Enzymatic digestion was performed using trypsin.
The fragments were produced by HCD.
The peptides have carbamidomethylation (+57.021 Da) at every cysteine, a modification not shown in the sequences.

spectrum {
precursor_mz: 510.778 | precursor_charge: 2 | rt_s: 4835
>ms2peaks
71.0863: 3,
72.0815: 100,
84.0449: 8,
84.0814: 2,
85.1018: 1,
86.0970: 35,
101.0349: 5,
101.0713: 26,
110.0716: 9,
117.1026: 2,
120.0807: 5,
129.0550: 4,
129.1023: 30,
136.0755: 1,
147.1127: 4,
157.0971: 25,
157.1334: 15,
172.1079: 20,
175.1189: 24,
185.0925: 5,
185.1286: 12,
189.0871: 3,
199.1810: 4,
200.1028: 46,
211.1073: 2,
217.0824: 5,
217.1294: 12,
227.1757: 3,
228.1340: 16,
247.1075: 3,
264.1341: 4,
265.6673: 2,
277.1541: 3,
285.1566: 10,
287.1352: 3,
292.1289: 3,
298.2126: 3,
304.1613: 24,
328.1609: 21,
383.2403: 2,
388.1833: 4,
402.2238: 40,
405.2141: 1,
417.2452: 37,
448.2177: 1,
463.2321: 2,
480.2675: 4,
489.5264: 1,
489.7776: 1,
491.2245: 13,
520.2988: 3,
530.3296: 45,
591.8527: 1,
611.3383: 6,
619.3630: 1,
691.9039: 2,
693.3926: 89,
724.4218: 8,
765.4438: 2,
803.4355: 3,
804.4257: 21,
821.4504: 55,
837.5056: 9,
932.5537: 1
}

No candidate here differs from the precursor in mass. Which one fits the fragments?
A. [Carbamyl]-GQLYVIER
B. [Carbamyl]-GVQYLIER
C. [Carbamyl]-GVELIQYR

B - [Carbamyl]-GVQYLIER. The number of matched b and y ions is 4 for A, 11 for B and 4 for C.

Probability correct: 99%
What each peak is: imm V 72.0815 | imm E-H2O 84.0449 | imm L/I 86.0970 | b1 101.0349 | imm Q 101.0713 | imm Y 136.0755 | a2 172.1079 | y1 175.1189 | internal LI-CO 199.1810 | b2 200.1028 | internal LI 227.1757 | internal VQ 228.1340 | internal QY-CO 264.1341 | y4(2+) 265.6673 | internal YL 277.1541 | y2-NH3 287.1352 | internal QY 292.1289 | y2 304.1613 | b3 328.1609 | y6-H2O(2+) 402.2238 | internal QYL 405.2141 | y3 417.2452 | a4 463.2321 | b4 491.2245 | y4 530.3296 | y5 693.3926 | y6-H2O 803.4355 | y6-NH3 804.4257 | y6 821.4504